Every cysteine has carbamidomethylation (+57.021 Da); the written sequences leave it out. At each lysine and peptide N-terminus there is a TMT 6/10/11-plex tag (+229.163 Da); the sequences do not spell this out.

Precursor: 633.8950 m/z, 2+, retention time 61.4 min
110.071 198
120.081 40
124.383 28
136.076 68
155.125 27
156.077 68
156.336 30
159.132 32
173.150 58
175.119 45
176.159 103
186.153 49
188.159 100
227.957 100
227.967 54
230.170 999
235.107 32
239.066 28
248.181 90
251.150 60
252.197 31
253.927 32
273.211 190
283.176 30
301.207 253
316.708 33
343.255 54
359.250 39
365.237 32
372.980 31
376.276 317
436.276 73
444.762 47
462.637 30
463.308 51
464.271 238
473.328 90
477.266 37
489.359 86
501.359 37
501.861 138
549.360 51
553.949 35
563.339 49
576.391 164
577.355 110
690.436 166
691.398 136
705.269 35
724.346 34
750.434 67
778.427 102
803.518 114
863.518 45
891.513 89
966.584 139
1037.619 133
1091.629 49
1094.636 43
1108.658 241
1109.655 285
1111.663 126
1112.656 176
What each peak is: 376.28: y1 +K, 489.36: y2 +L, 576.39: y3 +S, 690.44: y4 +N, 803.52: y5 +L, 966.58: y6 +Y, 301.21: b1 +A, 464.27: b2 +Y, 577.36: b3 +L, 691.40: b4 +N, 778.43: b5 +S, 891.51: b6 +L, 359.25: y1-NH3, 273.21: a1, 436.28: a2, 549.36: a3, 750.43: a5, 863.52: a6, 136.08: imm. Y, 230.17: whole tag
Match: AYLNSLK
Certainty: very strong
Modifications: only the fixed ones; Molecular formula: C53[13C]8H101N11[15N]2O15; Precursor mass error: +0.4 ppm; Bond coverage: 6 of 6; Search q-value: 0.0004

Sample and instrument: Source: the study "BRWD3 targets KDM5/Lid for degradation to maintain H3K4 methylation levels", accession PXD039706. Taxon: Drosophila melanogaster. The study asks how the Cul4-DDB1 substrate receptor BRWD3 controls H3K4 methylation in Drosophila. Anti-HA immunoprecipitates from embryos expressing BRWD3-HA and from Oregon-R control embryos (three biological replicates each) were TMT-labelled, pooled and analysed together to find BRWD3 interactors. Conditions of this sample: material: embryos; time: 18-24 h after egg laying; extract: anti-HA immunoprecipitation; mixed conditions: BRWD3-HA IP and Oregon-R control IP, 3 replicates each. Digestion enzyme: trypsin. Setup: Orbitrap Fusion, HCD.